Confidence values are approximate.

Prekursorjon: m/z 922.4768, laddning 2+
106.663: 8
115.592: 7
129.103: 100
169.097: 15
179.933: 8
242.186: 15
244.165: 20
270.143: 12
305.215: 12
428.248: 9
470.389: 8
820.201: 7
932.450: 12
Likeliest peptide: LKADLEEIGQVEQM(ox)PK
Estimated probability: 0.90
PTMs: oxidation on M14; Chemical formula: C79H134N20O28S; Calculated mass: 1842.9397 Da; Precursor mass error: -0.4 ppm
Labelled peaks:
106.663: 8 (unknown)
115.592: 7 (unknown)
129.103: 100 (y1-H2O)
169.097: 15 (unknown)
179.933: 8 (unknown)
242.186: 15 (b2)
244.165: 20 (y2)
270.143: 12 (unknown)
305.215: 12 (unknown)
428.248: 9 (b4)
470.389: 8 (unknown)
820.201: 7 (unknown)
932.450: 12 (y8)

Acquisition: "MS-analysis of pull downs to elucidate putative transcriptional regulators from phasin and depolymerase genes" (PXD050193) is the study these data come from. Taxonomy: Cupriavidus necator H16. Conditions of this sample: strain: Re2058/pCB113 (derived from H16); material: promoter pull-down eluate from crude protein extract; medium: mineral salts medium with canola oil and urea; treatment: promoter DNA pull-down. Proteolytic enzyme: trypsin. The mass spectrometer was Q Exactive HF. Note that fragments of known charge are reported as if singly charged.